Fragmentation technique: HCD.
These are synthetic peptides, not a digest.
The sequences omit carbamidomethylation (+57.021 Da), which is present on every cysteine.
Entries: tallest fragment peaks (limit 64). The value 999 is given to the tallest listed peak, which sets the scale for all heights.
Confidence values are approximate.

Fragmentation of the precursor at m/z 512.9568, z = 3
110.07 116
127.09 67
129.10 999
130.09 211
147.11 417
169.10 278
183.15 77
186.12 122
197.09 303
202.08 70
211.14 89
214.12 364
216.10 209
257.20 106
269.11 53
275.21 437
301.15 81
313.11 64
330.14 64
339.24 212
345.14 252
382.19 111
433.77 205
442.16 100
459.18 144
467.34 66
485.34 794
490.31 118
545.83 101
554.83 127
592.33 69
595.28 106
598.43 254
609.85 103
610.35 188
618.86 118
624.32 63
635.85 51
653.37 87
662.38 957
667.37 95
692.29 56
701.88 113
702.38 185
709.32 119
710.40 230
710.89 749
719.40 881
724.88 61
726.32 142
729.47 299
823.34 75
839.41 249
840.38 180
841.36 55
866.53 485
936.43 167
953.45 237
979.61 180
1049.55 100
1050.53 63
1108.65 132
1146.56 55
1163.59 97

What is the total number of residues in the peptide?
The peptide is 13 residues long.

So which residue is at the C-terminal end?
Residue: lysine (K).

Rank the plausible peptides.
* VNSQEIHMLPIKK (confident, 99%)

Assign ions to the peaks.
110.07 immonium H, 129.10 y1-H2O, 130.09 y1-NH3, 147.11 y1, 183.15 int LP-CO, 186.12 a2, 197.09 b2-NH3, 202.08 int NS, 211.14 int LP, 214.12 b2, 216.10 int SQ, 257.20 y2-H2O, 269.11 int HM, 275.21 y2, 301.15 b3, 330.14 int NSQ, 339.24 int PIK, 345.14 int SQE, 382.19 int IHM, 433.77 y7^2+, 459.18 int NSQE, 467.34 y4-H2O, 485.34 y4, 490.31 y8^2+, 545.83 y9-H2O^2+, 554.83 y9^2+, 598.43 y5, 609.85 y10-H2O^2+, 610.35 y10-NH3^2+, 618.86 y10^2+, 653.37 y11-H2O^2+, 662.38 y11^2+, 710.40 y12-H2O^2+, 710.89 y12-NH3^2+, 719.40 y12^2+, 729.47 y6, 866.53 y7, 979.61 y8, 1108.65 y9

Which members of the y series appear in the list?
y1, y2, y4, y5, y6, y7, y8, y9, y10, y11 and y12.

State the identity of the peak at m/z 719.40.
That peak, m/z 719.40, is y12^2+: the last 12 residues (NSQEIHMLPIKK), charge 2+.

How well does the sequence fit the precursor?
That is an error of -0.5 ppm, since the calculated m/z is 512.9571.

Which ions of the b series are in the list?
b2 and b3.